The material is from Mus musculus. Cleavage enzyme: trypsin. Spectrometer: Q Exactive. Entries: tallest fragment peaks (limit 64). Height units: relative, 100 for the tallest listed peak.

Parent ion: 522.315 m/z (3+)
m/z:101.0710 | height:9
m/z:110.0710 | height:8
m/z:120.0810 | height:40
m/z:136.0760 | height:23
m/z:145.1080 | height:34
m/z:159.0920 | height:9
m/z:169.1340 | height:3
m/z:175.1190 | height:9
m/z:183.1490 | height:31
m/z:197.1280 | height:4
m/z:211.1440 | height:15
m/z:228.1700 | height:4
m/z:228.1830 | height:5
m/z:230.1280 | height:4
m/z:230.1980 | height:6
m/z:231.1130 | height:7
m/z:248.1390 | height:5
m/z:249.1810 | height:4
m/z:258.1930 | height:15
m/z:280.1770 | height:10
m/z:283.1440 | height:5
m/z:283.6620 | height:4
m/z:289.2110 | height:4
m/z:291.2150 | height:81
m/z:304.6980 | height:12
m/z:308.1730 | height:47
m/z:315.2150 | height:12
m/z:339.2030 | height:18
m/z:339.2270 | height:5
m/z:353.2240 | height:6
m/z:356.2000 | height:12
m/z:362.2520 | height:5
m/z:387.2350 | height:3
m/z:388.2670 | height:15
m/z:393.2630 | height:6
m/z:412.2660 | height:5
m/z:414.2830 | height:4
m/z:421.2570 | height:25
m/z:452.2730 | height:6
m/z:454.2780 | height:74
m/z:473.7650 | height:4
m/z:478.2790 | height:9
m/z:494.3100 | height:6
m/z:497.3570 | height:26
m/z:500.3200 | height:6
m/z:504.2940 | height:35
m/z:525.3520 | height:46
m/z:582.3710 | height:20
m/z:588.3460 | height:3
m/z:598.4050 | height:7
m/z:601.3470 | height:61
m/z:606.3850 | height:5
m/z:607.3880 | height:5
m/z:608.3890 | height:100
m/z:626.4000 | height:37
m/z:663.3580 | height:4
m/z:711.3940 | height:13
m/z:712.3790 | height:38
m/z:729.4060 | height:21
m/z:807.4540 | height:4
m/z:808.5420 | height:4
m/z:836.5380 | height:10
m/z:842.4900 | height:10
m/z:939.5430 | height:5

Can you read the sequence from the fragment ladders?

At charge 3+, a precursor m/z of 522.315 gives a neutral mass of 1563.923 Da.

The y series goes from the C-terminus, and its starting value is water plus a proton (19.018):
y1 291.2150: +272.1972 = K(+144.10)
y2 454.2780: +163.0630 = Y
y3 601.3470: +147.0690 = F
y4 729.4060: +128.0590 = Q
y5 842.4900: +113.0840 = L/I
y6 939.5430: +97.0530 = P
Gap between the last y ion and the whole peptide (MH+): 625.39 = a gap, not read here

We read the b series from the N-terminus, starting from a proton (1.007):
b1 258.1930: +257.1857 = L/I with the terminal +144.10
b2 315.2150: +57.0220 = G
b3 412.2660: +97.0510 = P
b4 525.3520: +113.0860 = L/I
b5 626.4000: +101.0480 = T
b7 836.5380: +210.1380 = a gap consistent with L/I + P

Spectrum assigned to [+144.1021]-IGPITPLQFYK[+144.1021] (calc. 1563.927 Da). The mass differences alone cannot distinguish L from I.

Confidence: 99%
Peak assignments: 101.0710 = Imm-Q, 120.0810 = Imm-F, 136.0760 = Imm-Y, 145.1080 = intact tag, 183.1490 = internal PI-CO, 211.1440 = internal PI, 230.1980 = a1, 258.1930 = b1, 291.2150 = y1, 315.2150 = b2, 339.2030 = internal PLQ, 412.2660 = b3, 454.2780 = y2, 497.3570 = a4, 525.3520 = b4, 598.4050 = a5, 601.3470 = y3, 608.3890 = b5-H2O, 626.4000 = b5, 711.3940 = y4-H2O, 712.3790 = y4-NH3, 729.4060 = y4, 808.5420 = a7, 836.5380 = b7, 842.4900 = y5, 939.5430 = y6